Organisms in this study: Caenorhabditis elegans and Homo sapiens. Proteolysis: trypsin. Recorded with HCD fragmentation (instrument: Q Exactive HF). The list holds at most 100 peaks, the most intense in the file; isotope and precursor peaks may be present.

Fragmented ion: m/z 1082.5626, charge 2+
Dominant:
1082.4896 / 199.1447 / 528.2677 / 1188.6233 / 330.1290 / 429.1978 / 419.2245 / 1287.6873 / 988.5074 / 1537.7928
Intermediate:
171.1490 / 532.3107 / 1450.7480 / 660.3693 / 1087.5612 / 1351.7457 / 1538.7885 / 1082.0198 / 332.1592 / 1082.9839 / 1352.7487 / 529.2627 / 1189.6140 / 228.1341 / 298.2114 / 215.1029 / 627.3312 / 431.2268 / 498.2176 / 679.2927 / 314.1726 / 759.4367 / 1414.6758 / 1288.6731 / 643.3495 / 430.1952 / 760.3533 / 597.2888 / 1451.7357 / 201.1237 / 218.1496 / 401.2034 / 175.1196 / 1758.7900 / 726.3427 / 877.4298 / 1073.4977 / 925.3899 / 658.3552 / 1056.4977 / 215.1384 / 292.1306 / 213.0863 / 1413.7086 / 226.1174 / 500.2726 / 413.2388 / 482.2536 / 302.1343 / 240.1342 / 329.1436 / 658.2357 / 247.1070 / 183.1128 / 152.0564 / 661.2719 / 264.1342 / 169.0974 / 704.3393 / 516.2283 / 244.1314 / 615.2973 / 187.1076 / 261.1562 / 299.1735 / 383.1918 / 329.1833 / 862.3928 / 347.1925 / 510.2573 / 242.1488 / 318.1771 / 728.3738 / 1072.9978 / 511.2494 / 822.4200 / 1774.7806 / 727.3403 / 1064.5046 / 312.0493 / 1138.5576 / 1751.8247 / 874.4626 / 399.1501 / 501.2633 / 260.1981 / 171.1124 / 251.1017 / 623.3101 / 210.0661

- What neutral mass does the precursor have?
  Taking the proton mass 1.00728 off the m/z and then multiplying by 2 gives 2163.111 Da.

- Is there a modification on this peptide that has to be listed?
  No.

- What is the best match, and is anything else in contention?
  {"VVVDDVSYVTVNDVQITGNK": "99%"}

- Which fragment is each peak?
  199.1447  b2+
528.2677  b5+
1188.6233  y11+
330.1290  internal VDD
429.1978  internal VVDD
419.2245  y4+
1287.6873  y12+
988.5074  y9+
1537.7928  y14+
171.1490  a2+
532.3107  y5+
1450.7480  y13+
660.3693  y6+
1087.5612  y10+
1538.7885  y14+ 13C
228.1341  internal VQ
298.2114  b3+
215.1029  internal VD
627.3312  b6+
314.1726  internal VVD
759.4367  y7+
643.3495  y6-NH3+
430.1952  internal TVND
201.1237  internal VT
877.4298  b8+
215.1384  internal IT
500.2726  a5+
413.2388  b4+
302.1343  internal DVS
329.1436  internal VND
183.1128  internal VT-H2O
169.0974  internal VS-H2O
244.1314  y2-NH3+
187.1076  internal VS
261.1562  y2+
510.2573  b5-H2O+
242.1488  internal QI
318.1771  y3+
874.4626  y8+
251.1017  internal SY

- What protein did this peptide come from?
  DOMON domain-containing protein Y73F4A.1 (Y73F4A.1, Q9XWC2, Caenorhabditis elegans), residues 93 to 112.